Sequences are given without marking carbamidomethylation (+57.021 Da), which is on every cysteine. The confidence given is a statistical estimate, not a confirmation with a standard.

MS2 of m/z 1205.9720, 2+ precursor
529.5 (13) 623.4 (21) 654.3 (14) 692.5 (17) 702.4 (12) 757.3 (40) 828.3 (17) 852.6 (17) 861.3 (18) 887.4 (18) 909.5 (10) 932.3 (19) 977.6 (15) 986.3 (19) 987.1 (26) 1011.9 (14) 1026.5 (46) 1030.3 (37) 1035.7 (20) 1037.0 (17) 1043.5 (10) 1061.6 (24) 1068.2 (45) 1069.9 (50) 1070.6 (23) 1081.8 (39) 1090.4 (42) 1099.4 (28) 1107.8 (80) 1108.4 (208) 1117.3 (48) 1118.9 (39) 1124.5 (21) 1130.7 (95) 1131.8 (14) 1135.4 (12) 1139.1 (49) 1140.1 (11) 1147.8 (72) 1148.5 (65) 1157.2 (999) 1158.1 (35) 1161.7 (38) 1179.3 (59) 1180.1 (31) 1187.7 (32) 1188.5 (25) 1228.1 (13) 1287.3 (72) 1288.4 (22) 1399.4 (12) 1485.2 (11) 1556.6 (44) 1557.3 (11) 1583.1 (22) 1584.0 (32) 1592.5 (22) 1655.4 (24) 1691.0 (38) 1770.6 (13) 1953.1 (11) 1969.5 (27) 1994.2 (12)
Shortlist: {"SSPKEEVAS(ph)EPEEAAS(ph)PTT(ph)PK": 0.80, "SSPKEEVAS(ph)EPEEAAS(ph)PT(ph)TPK": 0.20}
Too few site-determining ions to place the modification firmly.
Protein: Nucleolar protein 56 (Nop56, Q9D6Z1)
Position in protein: 528-548
Protein's organism: Mus musculus
Neutral mass: 2409.929 Da
Annotated peaks, taking the likeliest candidate:
623.4 → y5
757.3 → b7
861.3 → y7
932.3 → y8
1026.5 → b10-H3PO4
1069.9 → y19-H3PO4++
1118.9 → y19++
1124.5 → b10
1157.2 → parent-H3PO4++
1287.3 → y11
1288.4 → y11 M+1
1556.6 → y14-H3PO4

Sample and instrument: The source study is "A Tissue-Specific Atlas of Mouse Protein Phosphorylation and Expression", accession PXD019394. The material is from Mus musculus. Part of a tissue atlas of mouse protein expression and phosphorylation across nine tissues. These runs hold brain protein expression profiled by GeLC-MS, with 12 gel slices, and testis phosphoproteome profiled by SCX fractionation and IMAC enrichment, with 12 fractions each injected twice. Tissue protein extracts separated by SDS-PAGE (65 µg), gel slices digested in-gel with trypsin; phosphopeptides enriched by SCX fractionation and IMAC; LC-MS/MS on LTQ-Velos-Orbitrap. Conditions of this sample: run type: fraction series; material: testis; extract: phosphopeptides, SCX-IMAC enrichment; fraction: 6. Cleaved with trypsin. Acquired with CID fragmentation. Expect fragment mass errors of up to 0.5 m/z.